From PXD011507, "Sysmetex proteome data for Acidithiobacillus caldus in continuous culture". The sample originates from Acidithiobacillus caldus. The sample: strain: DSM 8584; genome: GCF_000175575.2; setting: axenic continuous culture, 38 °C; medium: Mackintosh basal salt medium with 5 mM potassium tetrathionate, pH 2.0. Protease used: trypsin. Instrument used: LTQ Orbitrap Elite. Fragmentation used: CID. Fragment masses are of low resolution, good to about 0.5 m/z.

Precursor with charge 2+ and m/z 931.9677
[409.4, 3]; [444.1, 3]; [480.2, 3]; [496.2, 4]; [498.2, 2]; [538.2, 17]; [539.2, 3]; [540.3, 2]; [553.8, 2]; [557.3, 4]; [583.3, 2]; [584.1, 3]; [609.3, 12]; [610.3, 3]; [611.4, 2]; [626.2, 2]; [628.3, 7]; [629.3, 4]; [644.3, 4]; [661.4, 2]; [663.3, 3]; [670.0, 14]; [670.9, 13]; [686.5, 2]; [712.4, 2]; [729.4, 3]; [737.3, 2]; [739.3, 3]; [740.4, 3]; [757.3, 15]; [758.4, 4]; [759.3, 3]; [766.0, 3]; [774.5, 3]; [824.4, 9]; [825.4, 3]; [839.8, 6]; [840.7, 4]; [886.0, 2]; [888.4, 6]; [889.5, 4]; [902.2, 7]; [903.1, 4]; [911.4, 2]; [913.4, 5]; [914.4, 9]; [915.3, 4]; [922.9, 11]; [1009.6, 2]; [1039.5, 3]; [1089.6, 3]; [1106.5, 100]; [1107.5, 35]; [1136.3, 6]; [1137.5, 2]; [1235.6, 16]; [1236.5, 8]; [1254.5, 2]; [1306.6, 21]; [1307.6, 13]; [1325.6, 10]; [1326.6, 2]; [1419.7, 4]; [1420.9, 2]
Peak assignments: 538.2 = y4, 609.3 = y5 +A, 737.3 = y6 +Q, 824.4 = y7 +S, 1009.6 = y9 +GQ, 1106.5 = y10 +P, 553.8 = y10(2+), 1235.6 = y11 +E, 1306.6 = y12 +A, 1419.7 = y13 +I, 774.5 = y14(2+) +Q, 444.1 = b4, 557.3 = b5 +I, 628.3 = b6 +A, 757.3 = b7 +E, 911.4 = b9 +PG, 1039.5 = b10 +Q, 1254.5 = b12 +SQ, 1325.6 = b13 +A, 1089.6 = y10-NH3, 540.3 = b5-NH3, 739.3 = b7-H2O, 740.4 = b7-NH3, 729.4 = a7, 922.9 = p-H2O(2+), 629.3 = b6 isotope, 758.4 = b7 isotope, 825.4 = y7 isotope, 1107.5 = y10 isotope, 1326.6 = b13 isotope, 1420.9 = y13 isotope
Shortlist:
#1 ALMQIAEPGQSQAPHER (secure, 99%)
Elemental formula: C78H127N25O26S
Calculated monoisotopic mass: 1861.9105 Da
Protein match: Chaperone protein HscA homolog (hscA, A0A1E7YJM3)
Location: 2-18
Stretches of unproven order: A1-M3, P14-R17